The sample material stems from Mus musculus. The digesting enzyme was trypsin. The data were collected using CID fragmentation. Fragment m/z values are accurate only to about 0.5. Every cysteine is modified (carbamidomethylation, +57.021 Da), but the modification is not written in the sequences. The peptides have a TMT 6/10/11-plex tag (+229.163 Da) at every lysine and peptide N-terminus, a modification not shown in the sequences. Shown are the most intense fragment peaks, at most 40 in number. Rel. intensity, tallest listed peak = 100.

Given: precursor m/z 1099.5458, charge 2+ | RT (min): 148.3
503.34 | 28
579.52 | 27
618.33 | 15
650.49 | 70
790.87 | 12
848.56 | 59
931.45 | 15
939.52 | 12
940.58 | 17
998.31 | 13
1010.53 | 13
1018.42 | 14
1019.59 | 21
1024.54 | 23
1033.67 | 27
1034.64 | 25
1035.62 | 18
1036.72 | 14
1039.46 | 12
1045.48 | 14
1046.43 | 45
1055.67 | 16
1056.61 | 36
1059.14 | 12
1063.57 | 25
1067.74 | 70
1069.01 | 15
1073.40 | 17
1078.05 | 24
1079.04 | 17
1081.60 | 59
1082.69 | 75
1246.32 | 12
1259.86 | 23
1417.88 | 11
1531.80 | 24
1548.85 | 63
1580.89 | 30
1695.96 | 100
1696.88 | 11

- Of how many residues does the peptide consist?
  Length: 17 residues.

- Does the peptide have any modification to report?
  No.

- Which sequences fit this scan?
  VHLAPPQTWTGYDPSWN
Estimated probability: 0.99

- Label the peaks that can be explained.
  {"1695.96": "b13", "650.49": "b4", "1548.85": "y13", "848.56": "b13^2+", "1056.61": "b8-NH3", "1580.89": "b12", "503.34": "y4", "579.52": "b3", "1033.67": "b16^2+", "1531.80": "y13-NH3", "1259.86": "b9", "940.58": "b15^2+", "1055.67": "b8-H2O", "618.33": "y5", "939.52": "y8", "1417.88": "b11", "1696.88": "b13 M+1"}

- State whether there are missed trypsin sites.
  No site was missed.

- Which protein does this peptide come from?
  Alpha-1,3-mannosyl-glycoprotein 2-beta-N-acetylglucosaminyltransferase (Mgat1, P27808), residues 431 to 447.